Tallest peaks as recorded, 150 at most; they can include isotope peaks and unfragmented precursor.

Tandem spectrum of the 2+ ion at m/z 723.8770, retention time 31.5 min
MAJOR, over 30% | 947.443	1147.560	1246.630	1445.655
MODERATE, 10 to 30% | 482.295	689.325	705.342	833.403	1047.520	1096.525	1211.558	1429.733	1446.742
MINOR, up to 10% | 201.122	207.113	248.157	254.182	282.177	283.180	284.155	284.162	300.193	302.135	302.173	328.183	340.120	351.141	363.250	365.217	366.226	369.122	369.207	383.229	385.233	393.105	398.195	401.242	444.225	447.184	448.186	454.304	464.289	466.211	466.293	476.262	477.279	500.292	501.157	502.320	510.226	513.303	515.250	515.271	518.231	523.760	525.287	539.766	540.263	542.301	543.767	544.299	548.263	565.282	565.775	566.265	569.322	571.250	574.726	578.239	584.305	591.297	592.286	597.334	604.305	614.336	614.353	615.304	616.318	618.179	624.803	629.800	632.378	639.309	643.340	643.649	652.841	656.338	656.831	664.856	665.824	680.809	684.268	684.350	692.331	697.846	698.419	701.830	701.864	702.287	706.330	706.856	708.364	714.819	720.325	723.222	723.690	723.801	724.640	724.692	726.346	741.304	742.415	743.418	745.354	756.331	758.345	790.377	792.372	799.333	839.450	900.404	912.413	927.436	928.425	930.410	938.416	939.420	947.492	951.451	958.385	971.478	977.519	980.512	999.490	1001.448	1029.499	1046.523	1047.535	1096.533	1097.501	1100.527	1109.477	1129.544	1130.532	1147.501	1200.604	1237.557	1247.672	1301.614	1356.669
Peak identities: 248.157 (y2); 591.297 (y5); 705.342 (y6); 833.403 (y7); 947.443 (y8); 1046.523 (y9); 523.760 (y9++); 1147.560 (y10); 1246.630 (y11); 201.122 (b2); 300.193 (b3); 401.242 (b4); 614.353 (b6); 742.415 (b7); 971.478 (b9); 930.410 (y8-NH3); 1029.499 (y9-NH3); 515.250 (y9-NH3++); 1129.544 (y10-H2O); 1130.532 (y10-NH3); 565.282 (y10-H2O++); 565.775 (y10-NH3++); 615.304 (y11-NH3++); 282.177 (b3-H2O); 383.229 (b4-H2O); 482.295 (b5-H2O); 597.334 (b6-NH3); 1446.742 (p); 283.180 (b3-H2O isotope); 743.418 (b7 isotope); 1047.535 (y9 isotope)
Putative peptide: TVVTVNQNDDLTK
Probability correct: 0.99
PTMs: none | Formula: C60H103N17O24 | Error: +2.3 ppm | Cleavages seen: 9 of 12 | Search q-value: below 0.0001 | Organism: Flavobacterium johnsoniae
Probable second peptide in the scan: SFDPAHTSTYYR/2 at m/z 722.83, with 689.325 (y5); 756.331 (b7); 790.377 (y6); 927.436 (y7)

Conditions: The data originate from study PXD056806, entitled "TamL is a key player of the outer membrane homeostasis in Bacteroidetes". The sample under study is from Flavobacterium johnsoniae. Recorded for this sample: medium: CYE medium. The enzyme used for digestion was trypsin. Recorded on timsTOF Pro.